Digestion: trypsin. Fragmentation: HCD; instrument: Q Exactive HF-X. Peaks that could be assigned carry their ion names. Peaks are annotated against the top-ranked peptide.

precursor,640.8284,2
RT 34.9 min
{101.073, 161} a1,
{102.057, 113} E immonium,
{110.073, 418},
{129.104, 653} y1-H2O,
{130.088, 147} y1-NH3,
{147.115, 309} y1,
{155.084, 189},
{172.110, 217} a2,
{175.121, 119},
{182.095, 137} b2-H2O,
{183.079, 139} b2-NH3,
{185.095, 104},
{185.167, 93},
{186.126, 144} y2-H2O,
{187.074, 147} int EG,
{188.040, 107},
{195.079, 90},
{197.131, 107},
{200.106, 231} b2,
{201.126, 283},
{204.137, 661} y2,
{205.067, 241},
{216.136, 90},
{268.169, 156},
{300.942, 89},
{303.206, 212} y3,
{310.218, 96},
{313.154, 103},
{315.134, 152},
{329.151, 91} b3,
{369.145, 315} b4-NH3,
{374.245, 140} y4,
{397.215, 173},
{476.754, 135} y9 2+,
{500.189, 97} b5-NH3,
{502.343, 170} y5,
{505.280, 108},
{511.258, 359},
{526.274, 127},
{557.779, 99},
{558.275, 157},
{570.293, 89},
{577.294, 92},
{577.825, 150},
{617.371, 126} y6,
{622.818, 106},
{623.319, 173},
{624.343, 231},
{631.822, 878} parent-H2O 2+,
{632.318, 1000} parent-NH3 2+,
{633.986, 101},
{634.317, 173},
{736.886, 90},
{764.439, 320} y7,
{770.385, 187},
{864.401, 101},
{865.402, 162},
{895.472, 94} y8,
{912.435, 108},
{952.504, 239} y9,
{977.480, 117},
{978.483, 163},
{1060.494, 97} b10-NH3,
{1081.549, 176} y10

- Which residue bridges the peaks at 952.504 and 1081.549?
  They sit 129.045 apart, and that matches glutamate (E) (residue mass 129.043).

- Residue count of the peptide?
  It contains 12 residues.

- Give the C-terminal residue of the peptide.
  Lysine, symbol K.

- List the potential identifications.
  QAEGMFDKAVGK - 0.99

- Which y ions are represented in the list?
  y1, y2, y3, y4, y5, y6, y7, y8, y9 and y10.

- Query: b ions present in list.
  b2 and b3.